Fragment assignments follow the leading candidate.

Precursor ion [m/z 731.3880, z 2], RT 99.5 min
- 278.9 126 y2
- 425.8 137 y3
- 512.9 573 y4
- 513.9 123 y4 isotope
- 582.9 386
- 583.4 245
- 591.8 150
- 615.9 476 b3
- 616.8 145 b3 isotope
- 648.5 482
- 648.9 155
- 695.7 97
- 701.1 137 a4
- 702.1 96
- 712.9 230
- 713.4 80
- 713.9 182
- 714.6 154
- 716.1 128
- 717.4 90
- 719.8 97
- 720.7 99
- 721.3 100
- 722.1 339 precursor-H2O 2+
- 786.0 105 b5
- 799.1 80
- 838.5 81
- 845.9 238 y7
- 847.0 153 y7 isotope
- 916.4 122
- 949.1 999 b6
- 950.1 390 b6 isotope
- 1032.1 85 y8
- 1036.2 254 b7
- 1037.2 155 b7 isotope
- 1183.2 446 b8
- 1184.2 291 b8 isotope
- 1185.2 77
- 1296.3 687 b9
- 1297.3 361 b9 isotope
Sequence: (+229.16)-SLWIGYSFLM(+15.99) - 0.98
Elemental formula: C68[13C]4H105N12[15N]O17S
Calculated monoisotopic mass: 1460.7577 Da
Matched intensity: 67%
Cleavages seen: 7 of 9
Observed mass: 1460.761 Da
Residues the ladder does not order: S1-L2, I4-G5

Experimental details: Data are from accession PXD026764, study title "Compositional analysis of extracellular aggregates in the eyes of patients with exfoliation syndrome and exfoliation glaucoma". Organism(s): Homo sapiens. Capsules decellularized, lysed in SDS, S-trap trypsin digestion, TMT 11-plex labeling, pH 9 reversed-phase step elution by ACN percentage, then low-pH C18 nanoLC on Orbitrap Fusion with MS3 reporter detection. Cleavage enzyme: trypsin. These are CID spectra acquired on Orbitrap Fusion. The fragment scans are low resolution (about ±0.5 m/z).